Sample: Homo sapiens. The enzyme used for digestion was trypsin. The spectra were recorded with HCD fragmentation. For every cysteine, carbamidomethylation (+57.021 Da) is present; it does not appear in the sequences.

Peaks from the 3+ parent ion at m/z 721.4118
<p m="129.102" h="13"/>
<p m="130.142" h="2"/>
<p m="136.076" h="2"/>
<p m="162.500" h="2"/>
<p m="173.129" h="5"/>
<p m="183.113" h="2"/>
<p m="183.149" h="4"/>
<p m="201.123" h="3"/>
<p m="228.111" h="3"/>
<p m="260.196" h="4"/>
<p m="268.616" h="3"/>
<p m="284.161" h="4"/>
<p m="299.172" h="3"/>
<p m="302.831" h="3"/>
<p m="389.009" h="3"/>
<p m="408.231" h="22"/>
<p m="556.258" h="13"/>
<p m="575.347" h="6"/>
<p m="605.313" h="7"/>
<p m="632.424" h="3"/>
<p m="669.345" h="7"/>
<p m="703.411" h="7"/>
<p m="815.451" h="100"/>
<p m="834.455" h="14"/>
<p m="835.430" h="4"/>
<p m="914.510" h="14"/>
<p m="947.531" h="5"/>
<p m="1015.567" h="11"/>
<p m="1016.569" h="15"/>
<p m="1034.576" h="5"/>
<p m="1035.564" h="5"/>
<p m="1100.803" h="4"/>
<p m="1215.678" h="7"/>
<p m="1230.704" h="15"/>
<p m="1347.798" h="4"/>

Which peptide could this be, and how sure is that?
#1 KYLGLQMLSLTVPLSEELK	99%

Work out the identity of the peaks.
815.451 y7 | 408.231 y7^2 | 1016.569 b9-18 | 1230.704 b11-18 | 834.455 b7 | 914.510 y8 | 129.102 y1-18 | 556.258 internal-PLSEE | 1015.567 y9 | 605.313 y5 | 669.345 internal-PLSEEL | 1215.678 y11 | 703.411 b6 | 575.347 b5 | 173.129 internal-LS-28 | 1034.576 b9 | 947.531 b8 | 260.196 y2 | 299.172 internal-GLQ | 201.123 internal-LS | 183.113 internal-LS-18 | 136.076 imm(Y)

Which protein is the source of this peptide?
Serine protease HTRA4 (HTRA4, P83105), residues 379 to 397.

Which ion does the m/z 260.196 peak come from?
Ion y2 is the peak at m/z 260.196: the last 2 residues (LK), charge 1+.